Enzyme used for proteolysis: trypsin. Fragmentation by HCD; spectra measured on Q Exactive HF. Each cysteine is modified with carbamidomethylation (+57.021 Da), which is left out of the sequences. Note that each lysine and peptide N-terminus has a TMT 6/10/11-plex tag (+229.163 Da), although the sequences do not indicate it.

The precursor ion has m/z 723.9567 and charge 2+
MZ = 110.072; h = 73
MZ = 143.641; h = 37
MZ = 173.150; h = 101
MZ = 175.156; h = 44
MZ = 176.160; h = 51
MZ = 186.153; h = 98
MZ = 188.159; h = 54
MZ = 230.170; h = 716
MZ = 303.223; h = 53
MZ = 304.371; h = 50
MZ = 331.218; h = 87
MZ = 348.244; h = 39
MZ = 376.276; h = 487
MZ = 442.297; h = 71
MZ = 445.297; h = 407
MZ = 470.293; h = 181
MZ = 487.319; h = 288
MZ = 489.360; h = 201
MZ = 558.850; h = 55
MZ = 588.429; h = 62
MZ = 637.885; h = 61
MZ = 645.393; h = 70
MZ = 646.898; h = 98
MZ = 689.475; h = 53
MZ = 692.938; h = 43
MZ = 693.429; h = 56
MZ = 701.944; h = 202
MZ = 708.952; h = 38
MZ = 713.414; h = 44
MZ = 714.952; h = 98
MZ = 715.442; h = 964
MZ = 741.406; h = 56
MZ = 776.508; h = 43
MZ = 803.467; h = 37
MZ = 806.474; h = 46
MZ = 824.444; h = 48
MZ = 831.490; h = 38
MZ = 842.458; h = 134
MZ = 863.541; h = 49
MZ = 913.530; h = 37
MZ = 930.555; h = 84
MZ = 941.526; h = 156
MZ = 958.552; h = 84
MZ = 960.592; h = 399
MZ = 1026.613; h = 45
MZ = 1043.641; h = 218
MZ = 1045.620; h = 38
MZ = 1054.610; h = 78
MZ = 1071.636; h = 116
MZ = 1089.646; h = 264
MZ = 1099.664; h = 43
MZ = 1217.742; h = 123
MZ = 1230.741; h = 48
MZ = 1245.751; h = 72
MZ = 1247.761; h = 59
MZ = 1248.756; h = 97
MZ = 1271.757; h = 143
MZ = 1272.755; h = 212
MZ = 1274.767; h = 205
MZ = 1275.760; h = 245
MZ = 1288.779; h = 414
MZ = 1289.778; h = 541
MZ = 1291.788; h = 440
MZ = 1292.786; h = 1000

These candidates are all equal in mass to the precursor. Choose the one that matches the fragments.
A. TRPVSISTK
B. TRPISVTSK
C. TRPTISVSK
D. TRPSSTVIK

D; TRPSSTVIK. Matched b and y ion counts: 7 for A, 7 for B, 7 for C and 12 for D.

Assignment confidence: 0.99
Peak assignments:
ion	m/z
cleaved tag	230.170
a1	303.223
b1	331.218
y1	376.276
b2-NH3	470.293
b2	487.319
y2	489.360
y8²⁺	558.850
y3	588.429
y4	689.475
precursor-H2O²⁺	714.952
precursor-NH3²⁺	715.442
b5-NH3	741.406
y5	776.508
b6-NH3	842.458
y6	863.541
a7	930.555
b7-NH3	941.526
b7	958.552
y7	960.592
a8	1043.641
b8-NH3	1054.610
b8	1071.636
y8-NH3	1099.664